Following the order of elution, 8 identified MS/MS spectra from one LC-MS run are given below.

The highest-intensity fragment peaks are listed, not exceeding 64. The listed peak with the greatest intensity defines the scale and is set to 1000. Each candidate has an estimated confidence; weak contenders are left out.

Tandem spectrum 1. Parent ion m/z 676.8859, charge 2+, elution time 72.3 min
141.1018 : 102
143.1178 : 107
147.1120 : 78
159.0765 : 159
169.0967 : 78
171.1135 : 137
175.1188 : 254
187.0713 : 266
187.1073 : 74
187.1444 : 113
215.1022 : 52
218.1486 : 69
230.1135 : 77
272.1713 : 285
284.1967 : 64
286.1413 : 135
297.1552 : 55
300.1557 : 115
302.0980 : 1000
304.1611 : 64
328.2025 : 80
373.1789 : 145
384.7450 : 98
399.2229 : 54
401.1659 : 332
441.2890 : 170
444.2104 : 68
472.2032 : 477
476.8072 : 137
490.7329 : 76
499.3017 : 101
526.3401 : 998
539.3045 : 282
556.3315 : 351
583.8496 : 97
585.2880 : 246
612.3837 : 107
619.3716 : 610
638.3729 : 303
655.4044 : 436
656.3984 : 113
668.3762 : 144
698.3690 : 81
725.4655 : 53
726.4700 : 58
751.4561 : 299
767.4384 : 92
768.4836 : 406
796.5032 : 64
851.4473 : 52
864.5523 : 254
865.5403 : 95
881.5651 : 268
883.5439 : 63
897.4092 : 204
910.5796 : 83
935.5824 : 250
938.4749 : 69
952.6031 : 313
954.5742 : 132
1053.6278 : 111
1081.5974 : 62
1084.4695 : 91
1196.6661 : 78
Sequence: DADVALLVGARPR [confident]
Peak annotations: 302.0980 [b3+], 526.3401 [y10++], 619.3716 [y12++], 472.2032 [b5+], 655.4044 [y6+], 768.4836 [y7+], 556.3315 [y5+], 401.1659 [b4+], 952.6031 [y9+], 638.3729 [y6-NH3+], 751.4561 [y7-NH3+], 272.1713 [y2+], 539.3045 [y5-NH3+], 881.5651 [y8+], 187.0713 [b2+], 175.1188 [y1+], 935.5824 [y9-NH3+], 585.2880 [b6+], 441.2890 [y8++], 159.0765 [a2+], 668.3762 [p-NH3++], 476.8072 [y9++], 171.1135 [VA internal], 286.1413 [ADV internal], 143.1178 [VA-CO internal], 384.7450 [y7++], 583.8496 [y11++], 698.3690 [b7+], 328.2025 [y6++], 187.1073 [DV-CO internal], 444.2104 [a5+], 284.1967 [VAL internal], 1081.5974 [b11+], 399.2229 [DVAL internal], 215.1022 [DV internal]

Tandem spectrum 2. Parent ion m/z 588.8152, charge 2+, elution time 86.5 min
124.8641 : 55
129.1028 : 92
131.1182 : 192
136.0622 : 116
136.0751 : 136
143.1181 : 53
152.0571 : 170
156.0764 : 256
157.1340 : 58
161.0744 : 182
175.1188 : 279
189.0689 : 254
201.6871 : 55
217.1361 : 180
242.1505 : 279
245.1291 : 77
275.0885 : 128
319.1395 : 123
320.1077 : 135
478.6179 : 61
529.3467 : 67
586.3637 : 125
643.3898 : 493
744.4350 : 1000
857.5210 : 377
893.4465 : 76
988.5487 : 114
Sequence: GMMLTGGGALLR [confident]
Peak annotations: 744.4350 [y8+], 643.3898 [y7+], 857.5210 [y9+], 175.1188 [y1+], 242.1505 [GAL internal], 189.0689 [b2+], 161.0744 [a2+], 217.1361 [ML-CO internal], 320.1077 [b3+], 586.3637 [y6+], 988.5487 [y10+], 245.1291 [ML internal], 529.3467 [y5+]

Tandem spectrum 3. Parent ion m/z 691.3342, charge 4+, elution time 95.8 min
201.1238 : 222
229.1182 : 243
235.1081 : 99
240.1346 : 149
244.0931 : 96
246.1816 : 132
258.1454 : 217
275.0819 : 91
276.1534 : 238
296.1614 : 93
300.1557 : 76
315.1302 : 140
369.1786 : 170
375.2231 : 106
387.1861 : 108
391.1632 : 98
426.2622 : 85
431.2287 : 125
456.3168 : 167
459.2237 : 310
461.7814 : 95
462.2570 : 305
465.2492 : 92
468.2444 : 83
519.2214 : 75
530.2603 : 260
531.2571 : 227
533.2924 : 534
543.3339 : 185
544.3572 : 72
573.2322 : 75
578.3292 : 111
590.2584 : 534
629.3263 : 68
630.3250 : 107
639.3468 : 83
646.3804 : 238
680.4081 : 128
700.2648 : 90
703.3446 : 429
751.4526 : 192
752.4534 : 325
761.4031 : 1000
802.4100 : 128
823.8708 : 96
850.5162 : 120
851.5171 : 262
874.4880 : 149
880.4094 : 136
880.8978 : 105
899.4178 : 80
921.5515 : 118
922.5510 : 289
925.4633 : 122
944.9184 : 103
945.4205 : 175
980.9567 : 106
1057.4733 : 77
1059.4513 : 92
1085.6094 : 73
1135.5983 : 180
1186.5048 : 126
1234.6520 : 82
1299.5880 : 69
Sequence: M(+15.99)KDQAIVC(+57.02)NIGHFDNEIDIASVEK [confident]
Peak annotations: 761.4031 [y7+], 533.2924 [y5+], 590.2584 [b5+], 703.3446 [b6+], 462.2570 [y4+], 229.1182 [ID internal], 646.3804 [y6+], 276.1534 [y2+], 201.1238 [ID-CO internal], 258.1454 [y2-H2O+], 945.4205 [b8-NH3+], 874.4880 [y8+], 315.1302 [DQA internal], 880.4094 [b15++], 802.4100 [b7+], 387.1861 [DIAS internal], 980.9567 [y17++], 375.2231 [y3+], 944.9184 [b16++], 391.1632 [b3+], 244.0931 [DQ internal], 1059.4513 [b9-NH3+], 275.0819 [C(+57.02)N internal], 639.3468 [b6-CH4SO+], 300.1557 [DIA internal], 573.2322 [b5-NH3+], 519.2214 [b4+], 1299.5880 [b23-H2O++]

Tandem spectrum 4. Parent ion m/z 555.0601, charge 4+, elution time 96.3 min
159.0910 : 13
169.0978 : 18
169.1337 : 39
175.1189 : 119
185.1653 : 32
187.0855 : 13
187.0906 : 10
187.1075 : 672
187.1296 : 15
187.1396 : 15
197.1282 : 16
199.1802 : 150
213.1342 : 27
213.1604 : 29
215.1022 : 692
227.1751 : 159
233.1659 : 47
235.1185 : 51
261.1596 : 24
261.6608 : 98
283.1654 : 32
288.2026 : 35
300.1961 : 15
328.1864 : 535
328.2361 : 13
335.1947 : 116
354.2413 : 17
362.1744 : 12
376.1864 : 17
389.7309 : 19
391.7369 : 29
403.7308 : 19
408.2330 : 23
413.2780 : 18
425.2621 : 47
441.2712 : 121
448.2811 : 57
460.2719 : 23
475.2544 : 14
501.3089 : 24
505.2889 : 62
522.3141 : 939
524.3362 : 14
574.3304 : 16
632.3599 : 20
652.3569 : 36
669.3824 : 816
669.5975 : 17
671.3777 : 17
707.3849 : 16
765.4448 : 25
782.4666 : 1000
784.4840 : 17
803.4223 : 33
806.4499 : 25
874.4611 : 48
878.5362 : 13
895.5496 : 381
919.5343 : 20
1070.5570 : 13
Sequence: HKGEIAAVIVEPVAGNMNLVR [fairly confident]
Peak annotations: 175.1189 [y1+], 874.4611 [y8+], 803.4223 [y7+], 806.4499 [b8+], 501.3089 [y4+], 460.2719 [b9++], 919.5343 [b9+], 632.3599 [y5+], 403.7308 [b8++], 707.3849 [b7+], 574.3304 [b11++], 1070.5570 [y10+]

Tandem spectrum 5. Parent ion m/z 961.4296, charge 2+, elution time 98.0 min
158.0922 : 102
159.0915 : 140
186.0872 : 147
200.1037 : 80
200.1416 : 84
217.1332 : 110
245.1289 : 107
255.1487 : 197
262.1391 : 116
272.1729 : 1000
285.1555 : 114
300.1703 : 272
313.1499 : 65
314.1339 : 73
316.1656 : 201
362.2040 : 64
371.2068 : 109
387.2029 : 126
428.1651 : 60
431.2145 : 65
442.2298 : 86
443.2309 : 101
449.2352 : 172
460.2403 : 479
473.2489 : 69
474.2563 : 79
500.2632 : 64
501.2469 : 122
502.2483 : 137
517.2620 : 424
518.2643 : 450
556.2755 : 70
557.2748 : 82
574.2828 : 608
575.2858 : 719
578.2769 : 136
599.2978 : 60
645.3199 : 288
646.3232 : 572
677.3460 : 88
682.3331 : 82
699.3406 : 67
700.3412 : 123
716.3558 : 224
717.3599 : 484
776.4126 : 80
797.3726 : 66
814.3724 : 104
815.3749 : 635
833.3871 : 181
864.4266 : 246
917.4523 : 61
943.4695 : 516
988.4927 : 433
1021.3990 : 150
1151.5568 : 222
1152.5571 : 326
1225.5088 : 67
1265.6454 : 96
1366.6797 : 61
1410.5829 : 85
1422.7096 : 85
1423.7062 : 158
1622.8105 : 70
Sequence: NAVNLGQGFPDFDC(+57.02)DPR [fairly confident]
Peak annotations: 272.1729 [y2+], 255.1487 [y2-NH3+], 1021.3990 [y8+], 186.0872 [b2+], 387.2029 [y3+], 285.1555 [b3+], 158.0922 [a2+], 1410.5829 [y12+], 1225.5088 [y10+]

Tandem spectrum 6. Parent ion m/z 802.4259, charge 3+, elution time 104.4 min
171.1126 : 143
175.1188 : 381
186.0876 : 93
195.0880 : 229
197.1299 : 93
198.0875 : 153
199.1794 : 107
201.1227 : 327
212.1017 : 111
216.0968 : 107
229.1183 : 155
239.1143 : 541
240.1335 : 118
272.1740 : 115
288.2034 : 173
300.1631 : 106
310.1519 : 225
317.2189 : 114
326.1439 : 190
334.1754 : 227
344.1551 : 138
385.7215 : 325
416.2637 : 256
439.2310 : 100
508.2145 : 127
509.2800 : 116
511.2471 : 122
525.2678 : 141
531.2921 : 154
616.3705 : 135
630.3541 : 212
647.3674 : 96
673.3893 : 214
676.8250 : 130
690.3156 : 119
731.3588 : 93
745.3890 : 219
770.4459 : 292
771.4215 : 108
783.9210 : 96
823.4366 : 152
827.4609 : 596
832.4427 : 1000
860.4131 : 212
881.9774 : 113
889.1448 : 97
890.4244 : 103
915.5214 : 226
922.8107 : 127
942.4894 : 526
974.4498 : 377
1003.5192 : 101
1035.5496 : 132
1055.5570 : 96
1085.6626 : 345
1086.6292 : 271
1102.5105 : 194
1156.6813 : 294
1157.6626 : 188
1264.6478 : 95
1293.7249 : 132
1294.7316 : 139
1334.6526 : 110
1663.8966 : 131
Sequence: GANTLWVPGTDHAGIATQIVVER [fairly confident]
Peak annotations: 832.4427 [y16++], 827.4609 [y7-NH3+], 175.1188 [y1+], 1156.6813 [y11+], 915.5214 [y8+], 326.1439 [b4-H2O+], 823.4366 [y16-H2O++], 1294.7316 [y12+ 13C], 344.1551 [b4+], 1293.7249 [y12+], 1663.8966 [y16+], 508.2145 [PGTDH internal], 881.9774 [y17++], 439.2310 [b5-H2O+], 647.3674 [y12++], 783.9210 [y15++]

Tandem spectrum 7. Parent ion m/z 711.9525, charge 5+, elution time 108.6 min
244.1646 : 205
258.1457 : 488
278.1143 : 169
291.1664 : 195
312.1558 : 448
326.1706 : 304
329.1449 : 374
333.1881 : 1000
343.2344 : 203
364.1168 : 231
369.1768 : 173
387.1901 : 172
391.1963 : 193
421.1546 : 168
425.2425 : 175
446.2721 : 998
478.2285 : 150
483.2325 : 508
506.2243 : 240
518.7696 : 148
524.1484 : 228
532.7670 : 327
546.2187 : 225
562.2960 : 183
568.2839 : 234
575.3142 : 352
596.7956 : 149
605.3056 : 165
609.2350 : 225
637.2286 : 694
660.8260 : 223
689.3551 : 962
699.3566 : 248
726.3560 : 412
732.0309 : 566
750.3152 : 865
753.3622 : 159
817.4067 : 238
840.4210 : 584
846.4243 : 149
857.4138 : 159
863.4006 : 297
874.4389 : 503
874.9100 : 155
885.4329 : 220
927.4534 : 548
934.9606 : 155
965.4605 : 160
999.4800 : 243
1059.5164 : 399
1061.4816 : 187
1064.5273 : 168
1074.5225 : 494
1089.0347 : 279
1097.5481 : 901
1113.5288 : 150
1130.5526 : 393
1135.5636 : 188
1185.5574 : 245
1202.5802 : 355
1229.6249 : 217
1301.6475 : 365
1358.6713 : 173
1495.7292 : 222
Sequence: SEM(+15.99)C(+57.02)LILESLGIPVEVHHHEVAGQGQNEIGTR [confident]
Peak annotations: 333.1881 [y3+], 446.2721 [y4+], 689.3551 [y6+], 1097.5481 [y20++], 750.3152 [b6+], 637.2286 [b5+], 732.0309 [y20+++], 874.4389 [y8+], 258.1457 [SLG internal], 1059.5164 [y10+], 1130.5526 [y11+], 575.3142 [y5+], 326.1706 [PVE internal], 863.4006 [b7+], 1089.0347 [y20-NH3++], 699.3566 [PVEVHH internal], 999.4800 [y18++], 364.1168 [b3+], 524.1484 [b4+], 609.2350 [a5+], 1495.7292 [y14+], 885.4329 [y16++], 1229.6249 [y12+], 562.2960 [PVEVH internal], 425.2425 [PVEV internal], 1358.6713 [y13+], 387.1901 [ESLG internal], 421.1546 [M(+15.99)C(+57.02)L internal], 857.4138 [y8-NH3+], 934.9606 [y17++], 1113.5288 [y11-NH3+]
Further peaks fit a co-eluting peptide: NVDLGGYIVQFSPESHVGSK [z=3] - 291.1664 [y3+], 329.1449 [b3+], 840.4210 [y8+], 927.4534 [y9+], 1074.5225 [y10+], 1202.5802 [y11+], 1301.6475 [y12+]

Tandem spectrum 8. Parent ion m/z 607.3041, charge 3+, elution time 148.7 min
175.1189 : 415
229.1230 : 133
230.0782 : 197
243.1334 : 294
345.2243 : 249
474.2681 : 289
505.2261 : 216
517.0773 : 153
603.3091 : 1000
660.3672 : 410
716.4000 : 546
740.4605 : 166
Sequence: FDIEIEEDLIEEVAR [fairly confident]
Peak annotations: 603.3091 [y5+], 716.4000 [y6+], 175.1189 [y1+], 243.1334 [IE internal], 474.2681 [y4+], 345.2243 [y3+], 505.2261 [b4+], 229.1230 [y4-NH3++]

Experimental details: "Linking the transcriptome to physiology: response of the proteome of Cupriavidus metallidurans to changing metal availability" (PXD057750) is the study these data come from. organism=Cupriavidus metallidurans CH34. Protease used: trypsin. Instrument and fragmentation method: Orbitrap Exploris 480, HCD.